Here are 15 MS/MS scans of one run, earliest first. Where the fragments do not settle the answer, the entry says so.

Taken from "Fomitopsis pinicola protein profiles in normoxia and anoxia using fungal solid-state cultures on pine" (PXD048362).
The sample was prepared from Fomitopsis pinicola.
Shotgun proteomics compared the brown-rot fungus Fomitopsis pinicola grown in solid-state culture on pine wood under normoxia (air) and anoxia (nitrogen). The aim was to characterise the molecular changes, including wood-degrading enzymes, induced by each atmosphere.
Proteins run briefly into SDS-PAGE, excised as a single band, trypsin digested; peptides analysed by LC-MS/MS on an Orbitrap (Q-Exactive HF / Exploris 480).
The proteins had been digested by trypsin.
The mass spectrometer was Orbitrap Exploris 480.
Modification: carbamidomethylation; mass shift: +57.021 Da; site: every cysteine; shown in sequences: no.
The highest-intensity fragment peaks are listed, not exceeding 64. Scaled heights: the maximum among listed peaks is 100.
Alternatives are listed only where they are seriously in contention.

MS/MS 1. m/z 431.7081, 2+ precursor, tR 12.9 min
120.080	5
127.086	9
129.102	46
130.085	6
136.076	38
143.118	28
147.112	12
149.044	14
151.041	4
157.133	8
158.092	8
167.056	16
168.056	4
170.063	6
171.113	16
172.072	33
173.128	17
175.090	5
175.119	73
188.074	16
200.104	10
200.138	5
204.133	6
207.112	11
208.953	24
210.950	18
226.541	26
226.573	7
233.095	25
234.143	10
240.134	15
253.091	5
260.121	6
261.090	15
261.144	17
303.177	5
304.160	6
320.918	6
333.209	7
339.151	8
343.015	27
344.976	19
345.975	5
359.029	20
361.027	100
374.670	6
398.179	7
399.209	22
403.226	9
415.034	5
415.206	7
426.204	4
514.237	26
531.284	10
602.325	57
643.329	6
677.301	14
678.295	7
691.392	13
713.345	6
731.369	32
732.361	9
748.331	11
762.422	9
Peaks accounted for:
y1: 175.12
y2: 304.16
y3: 403.23
y4: 531.28
y5: 602.33
y6: 731.37
b2: 261.09
y1-NH3: 158.09
y6-H2O: 713.35
a2: 233.10
Sequences that fit:
* MEAQVER, probability 95%
Formula: C34H59N11O13S
Calculated monoisotopic mass: 861.4015 Da
Mass error: +0.2 ppm
Order not shown by the fragments: none

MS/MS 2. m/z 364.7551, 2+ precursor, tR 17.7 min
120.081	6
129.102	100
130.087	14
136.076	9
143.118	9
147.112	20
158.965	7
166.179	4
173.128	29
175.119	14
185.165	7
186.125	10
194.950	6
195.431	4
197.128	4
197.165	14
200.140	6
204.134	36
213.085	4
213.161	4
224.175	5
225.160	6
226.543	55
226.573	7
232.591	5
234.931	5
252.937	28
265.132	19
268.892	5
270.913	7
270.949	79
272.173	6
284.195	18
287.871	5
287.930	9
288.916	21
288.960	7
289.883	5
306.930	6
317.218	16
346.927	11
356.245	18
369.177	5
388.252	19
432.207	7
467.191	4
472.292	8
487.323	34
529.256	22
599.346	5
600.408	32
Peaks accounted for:
y1: 147.11
y2: 204.13
y3: 317.22
y4: 388.25
y5: 487.32
y6: 600.41
y1-H2O: 129.10
y1-NH3: 130.09
y2-H2O: 186.13
b2-H2O: 224.18
b2-NH3: 225.16
prec-NH3^2: 356.25
int. LVA: 284.20
Sequences that fit:
* KLVALGK, probability 98%
Formula: C34H65N9O8
Calculated monoisotopic mass: 727.4956 Da
Mass error: +0.1 ppm
Order not shown by the fragments: none

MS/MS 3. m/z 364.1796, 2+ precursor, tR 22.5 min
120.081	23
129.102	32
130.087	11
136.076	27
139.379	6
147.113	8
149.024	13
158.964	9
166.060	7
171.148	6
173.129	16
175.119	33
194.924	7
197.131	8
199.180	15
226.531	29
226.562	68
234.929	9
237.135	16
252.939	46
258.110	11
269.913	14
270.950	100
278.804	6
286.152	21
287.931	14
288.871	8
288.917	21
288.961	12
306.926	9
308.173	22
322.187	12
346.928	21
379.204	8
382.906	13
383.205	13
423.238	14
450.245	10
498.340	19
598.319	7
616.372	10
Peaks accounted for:
y1: 175.12
y2: 322.19
y3: 379.20
y4: 450.25
Imm-F: 120.08
Imm-Y: 136.08
Sequences that fit:
* GGYAGFR, probability 75%

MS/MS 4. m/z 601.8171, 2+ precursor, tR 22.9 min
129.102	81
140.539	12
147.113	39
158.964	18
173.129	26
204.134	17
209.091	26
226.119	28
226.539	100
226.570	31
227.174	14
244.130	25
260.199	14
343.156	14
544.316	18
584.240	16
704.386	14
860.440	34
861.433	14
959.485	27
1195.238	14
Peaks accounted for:
y1: 147.11
y2: 260.20
y7: 860.44
b2: 244.13
y1-H2O: 129.10
b2-H2O: 226.12
Sequences that fit:
* DKVENEDLIK, probability 90%
Formula: C51H87N13O20
Calculated monoisotopic mass: 1201.6190 Da
Mass error: +0.5 ppm
Order not shown by the fragments: D1-K2, E4-L8

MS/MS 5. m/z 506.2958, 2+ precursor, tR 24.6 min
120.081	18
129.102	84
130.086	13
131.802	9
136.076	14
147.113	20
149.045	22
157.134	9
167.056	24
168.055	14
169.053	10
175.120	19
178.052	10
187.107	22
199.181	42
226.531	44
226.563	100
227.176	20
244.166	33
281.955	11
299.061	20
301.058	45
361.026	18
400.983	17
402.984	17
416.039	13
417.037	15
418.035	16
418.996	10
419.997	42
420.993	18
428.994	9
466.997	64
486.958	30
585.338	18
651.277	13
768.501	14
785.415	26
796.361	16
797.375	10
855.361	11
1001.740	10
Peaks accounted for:
y1: 147.11
y2: 244.17
y6: 585.34
y8: 785.42
b2: 227.18
y1-H2O: 129.10
y1-NH3: 130.09
a2: 199.18
Sequences that fit:
* LLAEAAQAPK, probability 75%

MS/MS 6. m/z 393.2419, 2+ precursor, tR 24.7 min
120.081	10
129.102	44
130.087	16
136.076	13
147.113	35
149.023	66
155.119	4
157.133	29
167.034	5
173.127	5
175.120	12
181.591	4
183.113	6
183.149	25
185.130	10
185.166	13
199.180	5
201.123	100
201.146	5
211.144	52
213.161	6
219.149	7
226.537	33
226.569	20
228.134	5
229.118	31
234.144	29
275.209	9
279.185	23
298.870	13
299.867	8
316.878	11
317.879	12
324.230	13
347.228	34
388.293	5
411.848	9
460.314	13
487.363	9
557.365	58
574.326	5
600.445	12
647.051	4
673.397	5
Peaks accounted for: nothing assigned
Sequences that fit: unassigned

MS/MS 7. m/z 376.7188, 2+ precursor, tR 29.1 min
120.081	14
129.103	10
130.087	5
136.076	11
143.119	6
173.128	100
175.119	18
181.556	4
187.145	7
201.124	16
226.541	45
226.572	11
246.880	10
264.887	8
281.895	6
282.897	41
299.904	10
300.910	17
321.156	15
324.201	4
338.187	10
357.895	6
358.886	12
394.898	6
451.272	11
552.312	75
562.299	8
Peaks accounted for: nothing assigned
Sequences that fit: not identified

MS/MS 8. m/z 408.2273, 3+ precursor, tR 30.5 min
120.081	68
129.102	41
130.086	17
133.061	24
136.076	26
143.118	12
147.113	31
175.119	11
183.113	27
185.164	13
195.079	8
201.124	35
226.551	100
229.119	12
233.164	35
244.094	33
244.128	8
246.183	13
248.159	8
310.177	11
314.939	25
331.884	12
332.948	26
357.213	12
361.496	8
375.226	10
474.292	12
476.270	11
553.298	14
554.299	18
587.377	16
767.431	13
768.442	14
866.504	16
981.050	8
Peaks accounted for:
y1: 147.11
y2: 248.16
y4: 476.27
y6: 767.43
y7: 866.50
b2: 229.12
y1-H2O: 129.10
y1-NH3: 130.09
a2: 201.12
int. KDL: 357.21
Imm-Y: 136.08
Sequences that fit:
* IDQVYKDLTK, probability 95%
Formula: C55H91N13O18
Calculated monoisotopic mass: 1221.6605 Da
Mass error: -0.4 ppm
Order not shown by the fragments: I1-D2, Y5-K6, D7-L8

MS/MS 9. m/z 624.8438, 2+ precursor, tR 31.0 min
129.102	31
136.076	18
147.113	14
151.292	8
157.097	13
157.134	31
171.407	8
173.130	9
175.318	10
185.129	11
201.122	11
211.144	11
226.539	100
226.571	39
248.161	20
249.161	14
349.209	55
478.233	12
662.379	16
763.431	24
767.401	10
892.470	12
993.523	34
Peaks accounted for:
y6: 662.38
y7: 763.43
y8: 892.47
y9: 993.52
b2: 157.10
a2: 129.10
Sequences that fit:
* VGVTETTSVVTR, probability 90%
Formula: C52H93N15O20
Calculated monoisotopic mass: 1247.6721 Da
Mass error: +0.7 ppm
Order not shown by the fragments: V1-G2, T7-R12

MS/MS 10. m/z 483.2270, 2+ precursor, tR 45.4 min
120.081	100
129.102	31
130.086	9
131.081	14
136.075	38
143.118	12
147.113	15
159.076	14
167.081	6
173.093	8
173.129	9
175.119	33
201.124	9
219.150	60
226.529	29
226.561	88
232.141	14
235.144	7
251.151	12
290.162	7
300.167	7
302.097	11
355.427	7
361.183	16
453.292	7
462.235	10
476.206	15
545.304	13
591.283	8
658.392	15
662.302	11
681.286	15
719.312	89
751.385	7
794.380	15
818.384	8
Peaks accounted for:
y1: 175.12
y3: 361.18
y4: 476.21
y5: 662.30
y6: 719.31
y7: 818.38
a2: 219.15
int. DAD: 302.10
Imm-F: 120.08
Sequences that fit:
* FVGWDADR, probability 98%
Formula: C44H60N12O13
Calculated monoisotopic mass: 964.4403 Da
Mass error: -0.9 ppm
Order not shown by the fragments: A6-D7

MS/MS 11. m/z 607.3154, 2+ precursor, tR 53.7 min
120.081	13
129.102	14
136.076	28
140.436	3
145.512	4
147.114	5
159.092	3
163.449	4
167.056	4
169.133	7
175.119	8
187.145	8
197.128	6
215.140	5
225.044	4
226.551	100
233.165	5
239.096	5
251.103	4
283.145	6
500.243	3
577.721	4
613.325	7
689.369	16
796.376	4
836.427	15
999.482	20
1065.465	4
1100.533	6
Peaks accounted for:
y1: 175.12
y6: 689.37
y7: 836.43
y8: 999.48
y8^2: 500.24
y9: 1100.53
b2: 215.14
b2-H2O: 197.13
a2: 187.15
Imm-F: 120.08
Imm-Y: 136.08
Sequences that fit:
* LTYFSENLAR, probability 90%
Formula: C55H84N14O17
Calculated monoisotopic mass: 1212.6139 Da
Mass error: +1.9 ppm
Order not shown by the fragments: S5-A9

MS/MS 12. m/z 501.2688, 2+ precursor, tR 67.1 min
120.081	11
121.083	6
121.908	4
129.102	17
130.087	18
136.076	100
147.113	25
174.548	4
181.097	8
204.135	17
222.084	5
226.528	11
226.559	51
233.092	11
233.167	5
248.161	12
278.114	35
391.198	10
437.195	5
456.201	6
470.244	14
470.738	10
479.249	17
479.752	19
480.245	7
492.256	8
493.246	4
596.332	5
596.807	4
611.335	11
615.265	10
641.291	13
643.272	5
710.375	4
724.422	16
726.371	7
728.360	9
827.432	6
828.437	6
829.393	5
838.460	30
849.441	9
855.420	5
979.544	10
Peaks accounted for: nothing assigned
Sequences that fit: unassigned

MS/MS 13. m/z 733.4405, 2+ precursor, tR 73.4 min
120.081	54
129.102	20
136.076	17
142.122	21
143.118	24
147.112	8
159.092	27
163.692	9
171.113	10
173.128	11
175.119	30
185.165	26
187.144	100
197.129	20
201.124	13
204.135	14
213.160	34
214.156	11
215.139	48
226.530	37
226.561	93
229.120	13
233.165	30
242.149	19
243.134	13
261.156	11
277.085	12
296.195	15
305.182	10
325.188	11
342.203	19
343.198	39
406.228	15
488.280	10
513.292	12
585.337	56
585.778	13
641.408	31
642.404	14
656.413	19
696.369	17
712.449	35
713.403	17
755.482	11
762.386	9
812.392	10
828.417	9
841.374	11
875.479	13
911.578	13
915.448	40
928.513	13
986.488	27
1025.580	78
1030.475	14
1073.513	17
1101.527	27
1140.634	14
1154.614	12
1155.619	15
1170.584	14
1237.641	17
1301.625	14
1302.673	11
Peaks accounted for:
y1: 175.12
y6: 656.41
y7: 755.48
y9: 911.58
y11: 1140.63
b2: 213.16
a2: 185.17
Sequences that fit:
* VIINDGVVPLTGIR, probability 80%
Probably mixed in: TIQLVELVM(+15.99)EPTDAPGALKR [z=3] - b2 215.14, b3 343.20, y6 641.41, y7 712.45, y10 1025.58, y11 1154.61

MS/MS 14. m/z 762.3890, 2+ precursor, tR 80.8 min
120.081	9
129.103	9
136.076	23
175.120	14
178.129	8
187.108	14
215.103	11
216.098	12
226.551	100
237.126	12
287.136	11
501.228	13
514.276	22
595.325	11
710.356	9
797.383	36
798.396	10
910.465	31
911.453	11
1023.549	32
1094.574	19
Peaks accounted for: nothing assigned
Sequences that fit: no peptide assigned

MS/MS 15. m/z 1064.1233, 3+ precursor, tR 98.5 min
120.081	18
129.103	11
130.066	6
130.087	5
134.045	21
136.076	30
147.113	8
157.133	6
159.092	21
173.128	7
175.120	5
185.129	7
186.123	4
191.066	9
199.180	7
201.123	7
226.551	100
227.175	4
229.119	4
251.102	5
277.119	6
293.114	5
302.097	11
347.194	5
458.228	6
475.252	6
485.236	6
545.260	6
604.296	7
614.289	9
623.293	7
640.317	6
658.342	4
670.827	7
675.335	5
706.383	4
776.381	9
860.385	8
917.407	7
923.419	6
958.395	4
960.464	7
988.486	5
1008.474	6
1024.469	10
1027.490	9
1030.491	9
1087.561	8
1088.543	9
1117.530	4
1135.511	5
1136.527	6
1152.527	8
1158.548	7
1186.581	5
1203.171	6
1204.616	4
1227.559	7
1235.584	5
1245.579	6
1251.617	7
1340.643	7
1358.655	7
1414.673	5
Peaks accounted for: nothing assigned
Sequences that fit: none found